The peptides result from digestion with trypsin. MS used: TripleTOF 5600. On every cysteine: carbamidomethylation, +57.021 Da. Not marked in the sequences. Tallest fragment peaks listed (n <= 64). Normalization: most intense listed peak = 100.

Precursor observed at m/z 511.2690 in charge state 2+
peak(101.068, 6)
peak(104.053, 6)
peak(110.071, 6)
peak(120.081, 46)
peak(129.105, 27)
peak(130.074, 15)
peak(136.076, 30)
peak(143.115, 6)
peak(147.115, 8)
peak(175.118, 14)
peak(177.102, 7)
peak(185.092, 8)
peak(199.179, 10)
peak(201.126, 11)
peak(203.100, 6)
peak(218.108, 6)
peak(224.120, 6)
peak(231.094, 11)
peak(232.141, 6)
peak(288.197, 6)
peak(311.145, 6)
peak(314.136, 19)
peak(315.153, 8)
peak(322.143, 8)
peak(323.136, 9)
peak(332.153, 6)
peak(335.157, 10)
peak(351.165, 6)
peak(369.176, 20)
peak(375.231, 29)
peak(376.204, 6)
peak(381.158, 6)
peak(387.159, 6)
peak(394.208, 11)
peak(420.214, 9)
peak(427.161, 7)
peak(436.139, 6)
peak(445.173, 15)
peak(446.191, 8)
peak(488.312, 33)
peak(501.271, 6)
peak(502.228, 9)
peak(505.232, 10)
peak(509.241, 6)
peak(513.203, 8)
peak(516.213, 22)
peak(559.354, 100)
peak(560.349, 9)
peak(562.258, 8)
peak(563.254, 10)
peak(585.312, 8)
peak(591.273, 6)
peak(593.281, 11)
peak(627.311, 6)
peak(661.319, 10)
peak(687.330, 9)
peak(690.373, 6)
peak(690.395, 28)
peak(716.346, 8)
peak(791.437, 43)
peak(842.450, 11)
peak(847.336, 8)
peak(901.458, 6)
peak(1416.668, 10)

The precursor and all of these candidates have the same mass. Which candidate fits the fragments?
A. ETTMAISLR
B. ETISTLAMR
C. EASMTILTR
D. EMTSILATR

A fits best. b and y ions matched in the spectrum: 8 for A, 3 for B, 1 for C and 2 for D.

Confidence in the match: very strong
Ion assignments: 175.12: y1, 288.20: y2, 375.23: y3, 488.31: y4, 559.35: y5, 690.40: y6, 791.44: y7, 231.09: b2, 314.14: b3-H2O, 445.17: b4-H2O, 516.21: b5-H2O, 203.10: a2, 104.05: Imm-M